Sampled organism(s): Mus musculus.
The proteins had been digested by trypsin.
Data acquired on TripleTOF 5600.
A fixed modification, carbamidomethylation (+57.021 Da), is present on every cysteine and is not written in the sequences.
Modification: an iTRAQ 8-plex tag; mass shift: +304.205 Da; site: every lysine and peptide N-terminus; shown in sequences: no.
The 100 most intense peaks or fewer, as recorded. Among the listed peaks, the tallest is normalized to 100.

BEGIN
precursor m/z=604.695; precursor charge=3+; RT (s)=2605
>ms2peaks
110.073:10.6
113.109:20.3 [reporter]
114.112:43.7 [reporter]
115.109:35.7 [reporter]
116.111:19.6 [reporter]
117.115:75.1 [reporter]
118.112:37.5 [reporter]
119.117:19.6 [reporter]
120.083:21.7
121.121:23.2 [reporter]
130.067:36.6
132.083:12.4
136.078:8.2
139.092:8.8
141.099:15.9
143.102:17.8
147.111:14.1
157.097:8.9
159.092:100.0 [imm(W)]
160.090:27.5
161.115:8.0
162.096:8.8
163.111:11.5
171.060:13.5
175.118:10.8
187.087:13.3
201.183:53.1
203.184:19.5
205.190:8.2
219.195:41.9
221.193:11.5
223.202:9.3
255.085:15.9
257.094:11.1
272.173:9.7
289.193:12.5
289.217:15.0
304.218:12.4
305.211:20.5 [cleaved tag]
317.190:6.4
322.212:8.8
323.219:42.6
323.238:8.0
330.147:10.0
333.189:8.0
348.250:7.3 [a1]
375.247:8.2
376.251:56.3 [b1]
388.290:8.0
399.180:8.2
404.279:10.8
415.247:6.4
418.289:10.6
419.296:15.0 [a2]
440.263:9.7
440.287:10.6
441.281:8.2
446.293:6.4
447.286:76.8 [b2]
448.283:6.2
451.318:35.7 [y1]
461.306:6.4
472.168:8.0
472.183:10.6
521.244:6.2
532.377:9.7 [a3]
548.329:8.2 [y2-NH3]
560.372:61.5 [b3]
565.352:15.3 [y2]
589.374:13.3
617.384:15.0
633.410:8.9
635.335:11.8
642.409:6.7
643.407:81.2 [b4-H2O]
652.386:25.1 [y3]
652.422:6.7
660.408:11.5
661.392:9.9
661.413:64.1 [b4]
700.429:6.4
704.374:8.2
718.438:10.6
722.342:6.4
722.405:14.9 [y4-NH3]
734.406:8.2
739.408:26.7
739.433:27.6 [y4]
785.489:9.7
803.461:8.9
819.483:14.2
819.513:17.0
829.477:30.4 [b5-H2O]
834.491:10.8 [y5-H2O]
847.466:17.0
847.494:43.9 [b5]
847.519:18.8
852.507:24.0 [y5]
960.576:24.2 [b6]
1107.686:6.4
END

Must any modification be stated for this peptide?
The answer is no.

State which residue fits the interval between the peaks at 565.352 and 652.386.
Between the peaks lies a gap of 87.034, matching serine (S), for which the residue mass is 87.032.

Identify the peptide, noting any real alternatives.
AALTWILSSNK
Estimated confidence: 99%
Runners-up: none in contention

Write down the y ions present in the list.
y1, y2, y3, y4 and y5.